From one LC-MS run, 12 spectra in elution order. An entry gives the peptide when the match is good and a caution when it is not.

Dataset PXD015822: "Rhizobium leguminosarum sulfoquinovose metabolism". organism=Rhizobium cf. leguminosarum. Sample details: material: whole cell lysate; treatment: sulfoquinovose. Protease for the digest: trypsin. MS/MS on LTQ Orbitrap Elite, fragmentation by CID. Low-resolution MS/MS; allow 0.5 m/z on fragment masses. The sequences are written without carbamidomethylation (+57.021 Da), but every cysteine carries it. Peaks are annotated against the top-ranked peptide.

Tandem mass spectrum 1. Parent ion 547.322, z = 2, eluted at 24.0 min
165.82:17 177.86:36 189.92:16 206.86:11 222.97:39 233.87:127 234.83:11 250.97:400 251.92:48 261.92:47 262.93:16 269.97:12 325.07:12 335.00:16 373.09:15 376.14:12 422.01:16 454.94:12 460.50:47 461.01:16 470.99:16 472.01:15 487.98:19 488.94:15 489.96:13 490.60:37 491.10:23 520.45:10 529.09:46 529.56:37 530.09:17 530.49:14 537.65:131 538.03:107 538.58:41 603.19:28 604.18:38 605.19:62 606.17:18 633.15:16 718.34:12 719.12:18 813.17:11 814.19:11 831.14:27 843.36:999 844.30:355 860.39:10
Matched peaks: a2 = 222.97, y2 = 233.87, b2 = 250.97, y9²⁺ = 490.60, precursor-H2O²⁺ = 538.03, y8 = 843.36, y8 M+1 = 844.30
Putative peptide: LHPITQAVSK
P(correct): 0.75
Competing matches: none

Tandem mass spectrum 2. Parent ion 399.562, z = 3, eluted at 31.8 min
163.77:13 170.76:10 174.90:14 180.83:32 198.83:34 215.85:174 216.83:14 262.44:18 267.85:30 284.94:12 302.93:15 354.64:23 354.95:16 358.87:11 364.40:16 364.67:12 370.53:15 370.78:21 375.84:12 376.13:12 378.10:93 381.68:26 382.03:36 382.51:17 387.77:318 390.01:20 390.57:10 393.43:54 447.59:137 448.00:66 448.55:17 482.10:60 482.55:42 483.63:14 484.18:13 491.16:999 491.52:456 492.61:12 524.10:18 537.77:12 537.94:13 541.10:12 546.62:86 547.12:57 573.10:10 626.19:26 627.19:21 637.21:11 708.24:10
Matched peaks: b2-NH3 = 198.83, b2 = 215.85, y6²⁺ = 354.64, precursor-H2O³⁺ = 393.43, y8²⁺ = 447.59, y9-H2O²⁺ = 482.10, y9²⁺ = 491.16, y10-NH3²⁺ or y10-H2O²⁺ = 546.62
Putative peptide: SQSSVALHVLR
P(correct): 0.99
Competing matches: none

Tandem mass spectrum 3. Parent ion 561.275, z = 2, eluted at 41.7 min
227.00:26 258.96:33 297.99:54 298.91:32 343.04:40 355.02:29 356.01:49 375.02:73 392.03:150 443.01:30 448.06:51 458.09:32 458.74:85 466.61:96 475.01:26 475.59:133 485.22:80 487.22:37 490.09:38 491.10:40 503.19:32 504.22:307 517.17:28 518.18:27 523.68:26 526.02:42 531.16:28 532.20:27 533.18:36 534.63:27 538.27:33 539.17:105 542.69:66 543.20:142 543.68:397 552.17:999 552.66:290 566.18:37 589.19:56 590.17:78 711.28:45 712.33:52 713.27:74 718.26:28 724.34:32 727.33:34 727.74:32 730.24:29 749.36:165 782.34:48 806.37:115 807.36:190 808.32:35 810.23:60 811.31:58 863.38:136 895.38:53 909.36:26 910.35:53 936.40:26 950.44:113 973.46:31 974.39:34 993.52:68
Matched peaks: b3 = 258.96, b4-H2O = 297.99, b5-H2O = 355.02, b5-NH3 = 356.01, y3 = 392.03, y9-H2O²⁺ = 466.61, y9²⁺ = 475.59, y4 = 539.17, precursor-H2O²⁺ = 552.17, b7-NH3 = 566.18, b8-H2O = 712.33, b8-NH3 = 713.27, b8 = 730.24, y6 = 749.36, y7 = 806.37, y8 = 863.38, y9 = 950.44
Putative peptide: GNSGGPLFNMK
P(correct): 0.99
Competing matches: none

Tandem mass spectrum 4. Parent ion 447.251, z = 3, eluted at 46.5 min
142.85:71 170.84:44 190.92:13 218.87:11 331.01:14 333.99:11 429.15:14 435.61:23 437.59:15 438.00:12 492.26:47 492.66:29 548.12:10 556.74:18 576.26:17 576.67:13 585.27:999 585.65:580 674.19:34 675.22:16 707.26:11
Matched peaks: y7²⁺ = 435.61, y10²⁺ = 585.27
Putative peptide: GIGEIHQTFLPK
P(correct): 0.90
Competing matches: none

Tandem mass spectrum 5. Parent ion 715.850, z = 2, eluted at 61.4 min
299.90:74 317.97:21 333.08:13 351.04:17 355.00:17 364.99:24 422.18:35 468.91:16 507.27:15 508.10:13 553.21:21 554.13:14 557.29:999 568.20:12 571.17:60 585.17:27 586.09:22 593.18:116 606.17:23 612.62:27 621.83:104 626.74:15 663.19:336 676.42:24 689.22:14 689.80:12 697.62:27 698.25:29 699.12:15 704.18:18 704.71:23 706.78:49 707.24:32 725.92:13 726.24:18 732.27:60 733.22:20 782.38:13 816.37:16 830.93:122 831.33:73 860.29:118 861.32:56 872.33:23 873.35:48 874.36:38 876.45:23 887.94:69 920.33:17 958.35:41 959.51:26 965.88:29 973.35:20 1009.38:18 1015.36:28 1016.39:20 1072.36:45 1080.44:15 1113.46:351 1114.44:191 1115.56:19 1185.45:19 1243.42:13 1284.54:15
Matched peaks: b3-H2O = 299.90, b3 = 317.97, y4 = 422.18, b6-H2O = 553.21, y10²⁺ = 557.29, b6 = 571.17, y5 = 585.17, y11²⁺ = 621.83, y12-H2O²⁺ = 663.19, precursor-H2O²⁺ = 706.78, y6 = 732.27, y6 M+1 = 733.22, y7 = 860.29, y7 M+1 = 861.32, b9 = 1009.38, b10 = 1080.44, y10 = 1113.46, y10 M+1 = 1114.44, b12 = 1284.54
Putative peptide: STEPGVQFYAGFK
P(correct): 0.99
Competing matches: none

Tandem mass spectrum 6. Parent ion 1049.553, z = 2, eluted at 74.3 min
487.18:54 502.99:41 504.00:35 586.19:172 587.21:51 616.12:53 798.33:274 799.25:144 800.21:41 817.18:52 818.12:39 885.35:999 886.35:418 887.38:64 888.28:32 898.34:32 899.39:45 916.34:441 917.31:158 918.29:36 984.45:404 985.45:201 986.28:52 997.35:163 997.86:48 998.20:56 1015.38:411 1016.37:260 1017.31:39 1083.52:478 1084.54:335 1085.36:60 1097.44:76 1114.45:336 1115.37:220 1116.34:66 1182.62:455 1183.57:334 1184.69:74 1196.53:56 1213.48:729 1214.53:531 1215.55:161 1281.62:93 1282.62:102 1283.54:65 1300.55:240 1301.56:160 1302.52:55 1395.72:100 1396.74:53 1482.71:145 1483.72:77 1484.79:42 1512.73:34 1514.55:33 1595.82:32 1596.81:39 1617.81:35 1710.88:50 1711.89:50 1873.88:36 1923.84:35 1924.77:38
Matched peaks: y5 = 487.18, b4 = 502.99, y6 = 586.19, y6 M+1 = 587.21, b5 = 616.12, y8 = 798.33, b7 = 817.18, y9 = 885.35, y9 M+1 = 886.35, b8-H2O = 898.34, b8-NH3 = 899.39, b8 = 916.34, b8 M+1 = 917.31, y10 = 984.45, y10 M+1 = 985.45, b9-H2O = 997.35, b9 = 1015.38, b9 M+1 = 1016.37, y11 = 1083.52, y11 M+1 = 1084.54, b10-NH3 = 1097.44, b10 = 1114.45, b10 M+1 = 1115.37, y12 = 1182.62, y12 M+1 = 1183.57, b11-NH3 = 1196.53, b11 = 1213.48, b11 M+1 = 1214.53, y13 = 1281.62, b12-H2O = 1282.62, b12 = 1300.55, b12 M+1 = 1301.56, y14 = 1395.72, y14 M+1 = 1396.74, y15 = 1482.71, y15 M+1 = 1483.72, b14 = 1512.73, y16 = 1595.82, y16 M+1 = 1596.81, y17 = 1710.88, y17 M+1 = 1711.89, y18 = 1873.88, b19 = 1923.84, b19 M+1 = 1924.77
Putative peptide: SHYDLSNVVVVSPDVGGVVR
P(correct): 0.99
Competing matches: none

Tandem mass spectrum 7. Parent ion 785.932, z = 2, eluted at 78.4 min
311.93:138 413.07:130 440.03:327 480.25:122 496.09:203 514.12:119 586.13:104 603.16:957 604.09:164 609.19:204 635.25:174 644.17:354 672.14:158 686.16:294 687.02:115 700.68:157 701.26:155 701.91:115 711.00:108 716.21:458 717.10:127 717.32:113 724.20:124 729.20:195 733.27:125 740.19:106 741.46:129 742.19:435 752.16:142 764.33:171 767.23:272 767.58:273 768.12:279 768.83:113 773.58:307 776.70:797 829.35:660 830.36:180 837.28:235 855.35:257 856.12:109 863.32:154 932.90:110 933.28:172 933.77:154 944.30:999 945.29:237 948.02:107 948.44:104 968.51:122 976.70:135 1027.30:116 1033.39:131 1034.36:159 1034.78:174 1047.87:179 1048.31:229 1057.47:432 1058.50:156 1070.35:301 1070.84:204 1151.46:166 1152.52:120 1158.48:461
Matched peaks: y2 = 311.93, b4 = 413.07, y3 = 440.03, b5-H2O = 496.09, b5 = 514.12, y4-NH3 = 586.13, y4 = 603.16, y4 M+1 = 604.09, b6-H2O = 609.19, y10²⁺ = 644.17, y5 = 716.21, y5 M+1 = 717.10, b7-H2O = 724.20, b7 = 742.19, precursor-H2O²⁺ = 776.70, y6 = 829.35, y6 M+1 = 830.36, b8-H2O = 837.28, b8 = 855.35, y7 = 944.30, y7 M+1 = 945.29, b9 = 968.51, y8 = 1057.47, y8 M+1 = 1058.50, y9 = 1158.48
Putative peptide: LGIETIDLLYQHR
P(correct): 0.99
Competing matches: none

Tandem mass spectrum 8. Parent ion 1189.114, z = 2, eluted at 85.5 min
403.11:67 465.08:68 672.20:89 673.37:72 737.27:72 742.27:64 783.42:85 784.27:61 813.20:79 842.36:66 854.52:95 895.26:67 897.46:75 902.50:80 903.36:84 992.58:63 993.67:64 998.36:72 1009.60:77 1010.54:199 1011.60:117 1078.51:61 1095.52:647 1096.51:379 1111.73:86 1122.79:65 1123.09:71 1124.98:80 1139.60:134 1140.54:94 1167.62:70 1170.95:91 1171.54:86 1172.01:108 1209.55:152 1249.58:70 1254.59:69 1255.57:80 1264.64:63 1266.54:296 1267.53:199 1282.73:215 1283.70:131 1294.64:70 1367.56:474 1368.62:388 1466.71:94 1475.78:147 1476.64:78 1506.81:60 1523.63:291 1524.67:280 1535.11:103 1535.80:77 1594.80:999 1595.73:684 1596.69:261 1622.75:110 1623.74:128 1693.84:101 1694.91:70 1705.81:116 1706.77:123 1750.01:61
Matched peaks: y4 = 465.08, y6 = 742.27, y7 = 813.20, b8 = 854.52, b10-H2O = 992.58, b10-NH3 = 993.67, y9 = 998.36, b10 = 1010.54, b10 M+1 = 1011.60, y10-NH3 = 1078.51, y10 = 1095.52, y10 M+1 = 1096.51, b11 = 1111.73, y11 = 1209.55, y12-NH3 = 1249.58, b13-H2O = 1264.64, y12 = 1266.54, y12 M+1 = 1267.53, b13 = 1282.73, b13 M+1 = 1283.70, y13 = 1367.56, y13 M+1 = 1368.62, y14 = 1466.71, y15 = 1523.63, y15 M+1 = 1524.67, y16 = 1622.75, y16 M+1 = 1623.74, b18 = 1750.01
Putative peptide: IINITSIVGVTGNPGQANYCASK
P(correct): 0.99
Competing matches: none

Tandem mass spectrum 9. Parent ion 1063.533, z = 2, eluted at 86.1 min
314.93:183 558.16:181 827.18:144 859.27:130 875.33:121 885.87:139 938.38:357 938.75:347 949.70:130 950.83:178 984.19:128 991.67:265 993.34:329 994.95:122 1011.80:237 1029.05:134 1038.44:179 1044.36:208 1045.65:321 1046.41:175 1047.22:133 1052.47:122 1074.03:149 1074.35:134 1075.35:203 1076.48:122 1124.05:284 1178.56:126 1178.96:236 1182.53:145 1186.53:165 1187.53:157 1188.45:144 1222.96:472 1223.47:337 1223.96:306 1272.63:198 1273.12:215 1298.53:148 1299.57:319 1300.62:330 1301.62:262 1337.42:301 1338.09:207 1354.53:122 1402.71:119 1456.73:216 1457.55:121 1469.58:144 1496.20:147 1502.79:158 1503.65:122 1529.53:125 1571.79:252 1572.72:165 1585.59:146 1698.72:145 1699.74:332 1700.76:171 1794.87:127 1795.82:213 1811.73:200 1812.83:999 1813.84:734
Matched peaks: y8 = 875.33, y9 = 1038.44, y11 = 1299.57, b16 = 1585.59, b17 or y16 = 1698.72, b18-NH3 = 1794.87, b18 = 1811.73
Putative peptide: AAVDAGADGVNFYNYGLIPAK
P(correct): 0.90
Competing matches: none

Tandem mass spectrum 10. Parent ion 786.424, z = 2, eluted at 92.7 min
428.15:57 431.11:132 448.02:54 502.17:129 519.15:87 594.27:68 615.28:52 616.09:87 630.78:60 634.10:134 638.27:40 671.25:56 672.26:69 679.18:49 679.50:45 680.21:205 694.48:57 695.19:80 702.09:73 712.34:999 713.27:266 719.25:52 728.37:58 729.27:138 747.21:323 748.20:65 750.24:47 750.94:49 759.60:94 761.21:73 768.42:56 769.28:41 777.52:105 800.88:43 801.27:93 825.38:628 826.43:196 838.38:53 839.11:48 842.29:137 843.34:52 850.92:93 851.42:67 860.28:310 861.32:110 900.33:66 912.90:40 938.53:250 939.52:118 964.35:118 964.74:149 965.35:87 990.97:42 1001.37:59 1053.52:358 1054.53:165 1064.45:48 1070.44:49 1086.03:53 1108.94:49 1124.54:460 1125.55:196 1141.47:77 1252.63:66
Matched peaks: y4 = 431.11, b5 = 448.02, y5 = 502.17, b6 = 519.15, y6 = 615.28, b7-H2O = 616.09, b7 = 634.10, y7 = 712.34, y7 M+1 = 713.27, a8 = 719.25, b8-H2O = 729.27, b8 = 747.21, b8 M+1 = 748.20, precursor-H2O²⁺ = 777.52, y8 = 825.38, y8 M+1 = 826.43, b9-H2O = 842.29, b9-H2O M+1 = 843.34, b9 = 860.28, b9 M+1 = 861.32, y9 = 938.53, y9 M+1 = 939.52, y10 = 1053.52, y10 M+1 = 1054.53, b11 = 1070.44, y11 = 1124.54, y11 M+1 = 1125.55, b12 = 1141.47, y13 = 1252.63
Putative peptide: FGDGAADILPLAGLNK
P(correct): 0.99
Competing matches: none

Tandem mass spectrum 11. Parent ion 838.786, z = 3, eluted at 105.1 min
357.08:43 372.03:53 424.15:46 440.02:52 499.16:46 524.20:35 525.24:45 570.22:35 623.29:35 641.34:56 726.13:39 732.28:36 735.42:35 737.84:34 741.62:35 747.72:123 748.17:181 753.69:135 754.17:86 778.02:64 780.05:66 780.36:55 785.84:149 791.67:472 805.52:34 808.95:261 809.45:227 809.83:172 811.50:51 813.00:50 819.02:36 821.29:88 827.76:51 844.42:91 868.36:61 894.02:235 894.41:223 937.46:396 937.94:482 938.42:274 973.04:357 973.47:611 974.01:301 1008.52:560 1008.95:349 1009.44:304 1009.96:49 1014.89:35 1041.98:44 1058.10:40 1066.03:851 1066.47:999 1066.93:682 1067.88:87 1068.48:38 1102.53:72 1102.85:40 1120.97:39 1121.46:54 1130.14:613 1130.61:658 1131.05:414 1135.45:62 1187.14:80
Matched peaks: b5 = 499.16, b6 = 570.22, b7-H2O = 623.29, b7 = 641.34, y22³⁺ = 753.69, y14²⁺ = 780.36, y23³⁺ = 791.67, y15²⁺ = 808.95, y16²⁺ = 844.42, y17²⁺ = 894.02, y18²⁺ = 937.94, y19²⁺ = 973.47, y20²⁺ = 1008.52, y21²⁺ = 1066.47, b12 = 1068.48, y22²⁺ = 1130.14
Putative peptide: AALQDAASVAGLLVTTEAM[Oxidation]IAEKPK
P(correct): 0.90
Competing matches: none

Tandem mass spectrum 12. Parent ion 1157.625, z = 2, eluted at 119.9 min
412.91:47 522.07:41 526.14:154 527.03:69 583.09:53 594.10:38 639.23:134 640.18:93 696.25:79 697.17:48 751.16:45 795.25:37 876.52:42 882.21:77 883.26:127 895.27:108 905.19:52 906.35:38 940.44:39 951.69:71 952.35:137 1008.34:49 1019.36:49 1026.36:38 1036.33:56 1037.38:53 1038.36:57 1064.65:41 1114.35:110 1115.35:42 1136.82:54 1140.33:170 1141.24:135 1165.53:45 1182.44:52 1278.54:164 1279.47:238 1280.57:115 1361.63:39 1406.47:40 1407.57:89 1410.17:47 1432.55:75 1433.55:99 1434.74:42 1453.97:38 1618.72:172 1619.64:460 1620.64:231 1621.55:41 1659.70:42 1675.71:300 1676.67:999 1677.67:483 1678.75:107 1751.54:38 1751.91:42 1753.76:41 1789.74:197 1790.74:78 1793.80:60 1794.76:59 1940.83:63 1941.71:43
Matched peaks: y4 = 522.07, b5 = 526.14, b5 M+1 = 527.03, b6 = 639.23, b7 = 696.25, y7 = 795.25, y8 = 882.21, y16²⁺ = 895.27, b10-NH3 = 1019.36, b10 = 1036.33, y11 = 1278.54, y12 = 1406.47, b13 = 1432.55, y14 = 1618.72, y15 = 1675.71
Putative peptide: DLALLIGPDQPWLSTTAFLDK
P(correct): 0.90
Competing matches: none